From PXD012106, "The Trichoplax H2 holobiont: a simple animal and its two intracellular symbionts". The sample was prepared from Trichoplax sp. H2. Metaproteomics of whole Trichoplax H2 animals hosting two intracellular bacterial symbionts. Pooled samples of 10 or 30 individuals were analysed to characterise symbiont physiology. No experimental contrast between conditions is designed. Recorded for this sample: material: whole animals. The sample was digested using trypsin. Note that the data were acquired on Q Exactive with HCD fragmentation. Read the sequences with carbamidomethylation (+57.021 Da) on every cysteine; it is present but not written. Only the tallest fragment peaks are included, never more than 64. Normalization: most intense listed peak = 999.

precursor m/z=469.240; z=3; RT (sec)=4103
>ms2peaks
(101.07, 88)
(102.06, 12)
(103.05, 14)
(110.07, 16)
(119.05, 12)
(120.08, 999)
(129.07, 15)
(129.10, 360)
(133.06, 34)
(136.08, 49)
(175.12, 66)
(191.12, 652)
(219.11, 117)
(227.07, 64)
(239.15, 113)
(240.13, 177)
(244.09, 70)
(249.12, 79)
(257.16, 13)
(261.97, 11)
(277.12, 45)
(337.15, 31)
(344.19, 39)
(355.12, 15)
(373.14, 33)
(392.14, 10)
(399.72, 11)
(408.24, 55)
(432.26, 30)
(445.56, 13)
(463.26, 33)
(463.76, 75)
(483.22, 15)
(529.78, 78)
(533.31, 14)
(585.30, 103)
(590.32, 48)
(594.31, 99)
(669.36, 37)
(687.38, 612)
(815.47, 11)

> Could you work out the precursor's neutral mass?
The neutral mass is 1404.698 Da, from (m/z − 1.00728) × 3.

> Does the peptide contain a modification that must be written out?
Negative.

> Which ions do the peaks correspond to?
101.07  imm. Q
102.06  imm. E
120.08  imm. F
175.12  y1+
191.12  a2+
219.11  b2+
244.09  int DQ
249.12  int FE-CO
257.16  int QK
277.12  int FE
344.19  y7++
355.12  int EDQ-H2O
373.14  int EDQ
399.72  y8-NH3++
408.24  y8++
432.26  y4+
445.56  y12+++
463.26  y9-H2O++
463.76  y9-NH3++
529.78  y10++
533.31  y5+
585.30  y11-H2O++
590.32  y6+
594.31  y11++
669.36  y7-H2O+
687.38  y7+
815.47  y8+

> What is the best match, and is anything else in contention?
AFEDQKPGTSGLR (0.99)